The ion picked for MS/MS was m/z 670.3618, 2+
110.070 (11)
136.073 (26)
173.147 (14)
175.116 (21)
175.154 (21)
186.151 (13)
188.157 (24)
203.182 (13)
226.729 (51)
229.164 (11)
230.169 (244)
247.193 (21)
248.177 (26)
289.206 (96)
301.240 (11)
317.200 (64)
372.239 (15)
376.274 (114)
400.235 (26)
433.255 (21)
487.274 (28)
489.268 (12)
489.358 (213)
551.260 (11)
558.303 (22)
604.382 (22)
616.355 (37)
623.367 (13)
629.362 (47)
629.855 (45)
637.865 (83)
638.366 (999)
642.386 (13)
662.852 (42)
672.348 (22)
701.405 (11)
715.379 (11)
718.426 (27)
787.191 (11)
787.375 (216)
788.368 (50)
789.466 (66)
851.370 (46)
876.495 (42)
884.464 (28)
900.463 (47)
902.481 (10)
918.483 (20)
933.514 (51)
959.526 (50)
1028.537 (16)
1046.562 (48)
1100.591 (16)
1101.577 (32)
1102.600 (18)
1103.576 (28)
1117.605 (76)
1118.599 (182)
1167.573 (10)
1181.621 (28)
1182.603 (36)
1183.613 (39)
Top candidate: (+229.16)-SM(+15.99)SANDIK(+229.16)
Confidence in the match: fairly high
Theoretical neutral mass: 1338.7219 Da; Share of listed intensity explained: 66%; Cleavages seen: 7 of 7; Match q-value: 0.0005; Neutral mass: 1338.709 Da; Residues whose order the peaks leave open: none
Fragment ions:
ion	m/z
tag ion	230.169
a1	289.206
b1	317.200
y1	376.274
b2-CH4SO	400.235
b3-CH4SO	487.274
y2	489.358
b3	551.260
b4-CH4SO	558.303
y3	604.382
p-CH4SO(2+)	638.366
b5-CH4SO	672.348
y4-NH3	701.405
y4	718.426
b6-CH4SO	787.375
b6-CH4SO M+1	788.368
y5	789.466
b6	851.370
y6	876.495
b7-CH4SO	900.463
y7-CH4SO	959.526

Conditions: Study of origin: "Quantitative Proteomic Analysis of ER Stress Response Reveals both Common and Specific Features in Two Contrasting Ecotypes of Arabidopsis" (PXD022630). Sample organism: Arabidopsis thaliana. Conditions of this sample: material: whole seedlings. Enzymatic digestion was performed using trypsin. The peptide ions were fragmented by HCD; the mass spectrometer was Q Exactive.